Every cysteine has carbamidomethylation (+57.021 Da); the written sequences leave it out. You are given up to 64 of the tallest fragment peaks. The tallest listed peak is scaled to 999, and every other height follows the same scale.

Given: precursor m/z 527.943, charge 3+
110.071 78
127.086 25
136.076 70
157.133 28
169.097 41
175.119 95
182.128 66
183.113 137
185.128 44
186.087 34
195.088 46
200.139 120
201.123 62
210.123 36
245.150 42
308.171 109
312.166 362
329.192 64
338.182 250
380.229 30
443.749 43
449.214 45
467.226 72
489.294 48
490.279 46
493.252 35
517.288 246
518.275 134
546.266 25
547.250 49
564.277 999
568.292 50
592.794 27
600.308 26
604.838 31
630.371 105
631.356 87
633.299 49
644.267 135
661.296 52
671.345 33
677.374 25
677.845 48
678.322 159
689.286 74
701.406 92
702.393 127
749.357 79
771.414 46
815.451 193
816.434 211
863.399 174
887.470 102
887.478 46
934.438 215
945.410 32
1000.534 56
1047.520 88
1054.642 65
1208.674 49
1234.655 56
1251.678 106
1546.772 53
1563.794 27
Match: QVIGHLANANPEYR [0.99]
Modifications: none | Taxon: Pseudomonas aeruginosa | Precursor neutral mass: 1580.807 Da
Ions assigned:
110.071	Imm-H
136.076	Imm-Y
157.133	internal-LA-CO
175.119	y1
185.128	internal-LA
186.087	internal-AN
195.088	internal-GH
200.139	a2
210.123	b2-H2O
308.171	internal-IGH
338.182	y2
380.229	b4-H2O
443.749	b9-H2O^2
449.214	y3-H2O
467.226	y3
517.288	b5-H2O
518.275	b5-NH3
546.266	y4-H2O
547.250	y4-NH3
564.277	y4
592.794	y10^2
630.371	b6-H2O
631.356	b6-NH3
661.296	y5-NH3
677.845	y12^2
678.322	y5
701.406	b7-H2O
702.393	b7-NH3
749.357	y6
815.451	b8-H2O
816.434	b8-NH3
863.399	y7
887.470	b9-NH3
934.438	y8
1000.534	b10-H2O
1047.520	y9

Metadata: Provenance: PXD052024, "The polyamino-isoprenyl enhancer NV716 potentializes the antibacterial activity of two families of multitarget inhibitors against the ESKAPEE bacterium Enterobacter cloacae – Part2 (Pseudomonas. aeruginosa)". The analysed material came from Pseudomonas aeruginosa BWHPSA046. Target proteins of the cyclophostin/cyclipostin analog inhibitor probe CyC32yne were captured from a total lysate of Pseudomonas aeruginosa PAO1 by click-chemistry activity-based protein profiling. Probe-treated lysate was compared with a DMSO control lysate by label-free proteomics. Enzyme: trypsin. Spectra were acquired on Q Exactive Plus. Fragment peaks have been charge-reduced to 1+ wherever their charge could be determined.